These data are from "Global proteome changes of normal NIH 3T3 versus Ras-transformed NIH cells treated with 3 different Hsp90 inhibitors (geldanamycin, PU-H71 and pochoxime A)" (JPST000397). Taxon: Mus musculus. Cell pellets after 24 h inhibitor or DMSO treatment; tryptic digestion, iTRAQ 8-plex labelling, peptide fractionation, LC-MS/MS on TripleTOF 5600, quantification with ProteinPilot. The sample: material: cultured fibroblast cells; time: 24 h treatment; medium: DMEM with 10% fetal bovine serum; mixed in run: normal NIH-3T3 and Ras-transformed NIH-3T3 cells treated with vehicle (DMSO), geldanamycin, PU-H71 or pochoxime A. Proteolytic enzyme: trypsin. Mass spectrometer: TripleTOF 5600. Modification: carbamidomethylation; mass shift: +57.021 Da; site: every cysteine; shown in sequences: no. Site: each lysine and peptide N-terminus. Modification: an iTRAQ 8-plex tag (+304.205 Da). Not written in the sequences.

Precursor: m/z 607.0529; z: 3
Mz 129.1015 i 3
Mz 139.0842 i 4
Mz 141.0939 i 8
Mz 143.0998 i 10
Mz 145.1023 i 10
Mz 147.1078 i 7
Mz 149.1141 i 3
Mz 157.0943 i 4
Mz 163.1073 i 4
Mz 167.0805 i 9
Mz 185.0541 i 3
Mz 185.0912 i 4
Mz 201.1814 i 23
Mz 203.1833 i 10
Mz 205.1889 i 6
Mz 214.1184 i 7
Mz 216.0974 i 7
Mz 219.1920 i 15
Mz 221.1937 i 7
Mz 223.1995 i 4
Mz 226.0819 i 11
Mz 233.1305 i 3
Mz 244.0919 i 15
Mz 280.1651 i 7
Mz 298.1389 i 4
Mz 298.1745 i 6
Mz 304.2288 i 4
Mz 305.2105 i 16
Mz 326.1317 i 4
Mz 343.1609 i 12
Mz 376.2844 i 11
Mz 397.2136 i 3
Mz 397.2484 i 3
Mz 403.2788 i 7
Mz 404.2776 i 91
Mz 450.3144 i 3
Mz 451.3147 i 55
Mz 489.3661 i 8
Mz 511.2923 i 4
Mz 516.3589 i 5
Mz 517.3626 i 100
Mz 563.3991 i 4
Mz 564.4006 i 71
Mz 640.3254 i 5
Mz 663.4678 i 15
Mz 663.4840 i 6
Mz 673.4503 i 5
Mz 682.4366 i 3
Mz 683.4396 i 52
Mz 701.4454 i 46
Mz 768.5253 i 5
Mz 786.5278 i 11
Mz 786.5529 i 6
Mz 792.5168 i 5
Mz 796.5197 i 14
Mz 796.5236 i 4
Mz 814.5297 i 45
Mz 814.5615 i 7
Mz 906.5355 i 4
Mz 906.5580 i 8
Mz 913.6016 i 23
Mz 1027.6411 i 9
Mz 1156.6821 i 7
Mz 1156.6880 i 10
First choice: VLPSIVNEVLK (confidence 99%)
Formula: C70[13C]14H147N19[15N]2O22; Monoisotopic mass: 1818.1440 Da; Mass error: -3.9 ppm; Bonds covered: 9 of 10; Protein's organism: Mus musculus; Precursor neutral mass: 1818.137 Da
Assignments: 167.0805 (int(PS-H2O)), 185.0912 (int(PS)), 214.1184 (int(VN)), 216.0974 (int(NE-CO)), 226.0819 (int(NE-H2O)), 244.0919 (int(NE)), 280.1651 (int(LPS-H2O)), 298.1745 (int(LPS)), 305.2105 (tag ion), 343.1609 (int(VNE)), 376.2844 (a1), 404.2776 (b1), 451.3147 (y1), 489.3661 (a2), 517.3626 (b2), 564.4006 (y2), 640.3254 (int(PSIVNE)), 663.4678 (y3), 673.4503 (a4), 683.4396 (b4-H2O), 701.4454 (b4), 792.5168 (y4), 796.5236 (b5-H2O), 814.5297 (b5), 906.5580 (y5), 913.6016 (b6), 1027.6411 (b7), 1156.6880 (b8)